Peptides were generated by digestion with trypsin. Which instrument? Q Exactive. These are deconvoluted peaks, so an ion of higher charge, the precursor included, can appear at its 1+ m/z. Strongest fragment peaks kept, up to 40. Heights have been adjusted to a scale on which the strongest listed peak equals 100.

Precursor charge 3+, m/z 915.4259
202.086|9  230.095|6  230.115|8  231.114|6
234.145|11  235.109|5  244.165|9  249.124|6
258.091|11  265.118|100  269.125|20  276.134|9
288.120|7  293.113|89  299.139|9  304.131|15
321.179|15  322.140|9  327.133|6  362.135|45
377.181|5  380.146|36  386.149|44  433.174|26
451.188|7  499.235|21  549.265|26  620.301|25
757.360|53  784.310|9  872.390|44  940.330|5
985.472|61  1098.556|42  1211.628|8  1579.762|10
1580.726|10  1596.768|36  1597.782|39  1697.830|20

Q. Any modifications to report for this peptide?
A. Yes, specifically carbamidomethylation on C12.

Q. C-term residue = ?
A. Residue: lysine (K).

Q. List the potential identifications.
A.
1. YESAYGTQFTPC[+57.0215]QLLLDHANNSSK (99%)

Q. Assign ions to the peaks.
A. y2+ 234.145, y3+ 321.179, y5+ 549.265, y6+ 620.301, y7+ 757.360, y8+ 872.390, y9+ 985.472, y10+ 1098.556, y15+ 1697.830, b2+ 293.113, b3+ 380.146, b4+ 451.188, y14-NH3+ 1579.762, b3-H2O+ 362.135, b4-H2O+ 433.174, a2+ 265.118, int PC[+57.0215]-CO 230.095, int TQ 230.115, int FT-H2O 231.114, int AY 235.109, int FT 249.124, int PC[+57.0215] 258.091, int QF 276.134, int ESA 288.120, int SAY-H2O 304.131, int SAY 322.140, int TQF 377.181, int PC[+57.0215]Q 386.149, int PC[+57.0215]QL 499.235

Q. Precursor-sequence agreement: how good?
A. Against the calculated m/z of 915.4255, the error is +0.4 ppm.

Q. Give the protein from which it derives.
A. Trifunctional enzyme subunit alpha, mitochondrial (Hadha, Q8BMS1), residues 736 to 759.

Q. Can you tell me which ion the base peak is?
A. m/z 265.118 is due to a2+, that is, the first 2 residues (YE), charge 1+, minus CO.

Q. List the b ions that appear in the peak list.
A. b2, b3 and b4.